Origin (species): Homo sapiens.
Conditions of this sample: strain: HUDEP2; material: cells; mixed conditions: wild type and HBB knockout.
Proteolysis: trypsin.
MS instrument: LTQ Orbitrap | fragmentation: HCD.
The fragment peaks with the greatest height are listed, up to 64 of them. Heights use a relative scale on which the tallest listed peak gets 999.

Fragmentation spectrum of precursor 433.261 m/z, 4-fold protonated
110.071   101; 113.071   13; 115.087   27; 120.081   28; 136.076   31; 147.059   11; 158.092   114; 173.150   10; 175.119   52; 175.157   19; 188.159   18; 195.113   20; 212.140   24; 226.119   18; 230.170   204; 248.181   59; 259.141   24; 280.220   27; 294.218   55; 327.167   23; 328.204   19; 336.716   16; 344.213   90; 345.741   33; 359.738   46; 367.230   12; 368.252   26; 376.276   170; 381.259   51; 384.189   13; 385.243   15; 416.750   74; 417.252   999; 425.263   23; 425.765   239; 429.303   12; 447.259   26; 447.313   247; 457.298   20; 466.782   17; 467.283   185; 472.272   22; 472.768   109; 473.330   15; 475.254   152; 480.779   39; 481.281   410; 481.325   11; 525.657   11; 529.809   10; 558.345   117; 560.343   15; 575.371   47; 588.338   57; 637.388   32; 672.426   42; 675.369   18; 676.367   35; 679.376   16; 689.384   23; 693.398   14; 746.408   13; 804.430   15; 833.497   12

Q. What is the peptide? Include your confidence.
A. [TMT6plex]-K[TMT6plex]MDQPPQAK[TMT6plex]
Confidence: near certain, 99%

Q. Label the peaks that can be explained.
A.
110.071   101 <unknown>; 113.071   13 <unknown>; 115.087   27 <unknown>; 120.081   28 <unknown>; 136.076   31 <unknown>; 147.059   11 <unknown>; 158.092   114 <unknown>; 173.150   10 <unknown>; 175.119   52 <unknown>; 175.157   19 <unknown>; 188.159   18 <unknown>; 195.113   20 <internal-PP>; 212.140   24 <unknown>; 226.119   18 <internal-QP>; 230.170   204 <tag ion>; 248.181   59 <unknown>; 259.141   24 <unknown>; 280.220   27 <unknown>; 294.218   55 <b1^2>; 327.167   23 <unknown>; 328.204   19 <y4-17^2>; 336.716   16 <y4^2>; 344.213   90 <unknown>; 345.741   33 <unknown>; 359.738   46 <b2^2>; 367.230   12 <unknown>; 368.252   26 <unknown>; 376.276   170 <y1>; 381.259   51 <unknown>; 384.189   13 <unknown>; 385.243   15 <y5^2>; 416.750   74 <unknown>; 417.252   999 <b3^2>; 425.263   23 <unknown>; 425.765   239 <unknown>; 429.303   12 <y2-18>; 447.259   26 <unknown>; 447.313   247 <y2>; 457.298   20 <unknown>; 466.782   17 <unknown>; 467.283   185 <unknown>; 472.272   22 <b4-18^2>; 472.768   109 <b4-17^2>; 473.330   15 <unknown>; 475.254   152 <unknown>; 480.779   39 <unknown>; 481.281   410 <b4^2>; 481.325   11 <unknown>; 525.657   11 <unknown>; 529.809   10 <b5^2>; 558.345   117 <y3-17>; 560.343   15 <unknown>; 575.371   47 <y3>; 588.338   57 <unknown>; 637.388   32 <unknown>; 672.426   42 <y4>; 675.369   18 <unknown>; 676.367   35 <unknown>; 679.376   16 <unknown>; 689.384   23 <unknown>; 693.398   14 <unknown>; 746.408   13 <unknown>; 804.430   15 <unknown>; 833.497   12 <b3>

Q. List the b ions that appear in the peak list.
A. b1, b2, b3, b4 and b5.

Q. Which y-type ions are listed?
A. y1, y2, y3, y4 and y5.

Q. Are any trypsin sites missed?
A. The count is 1, after K1.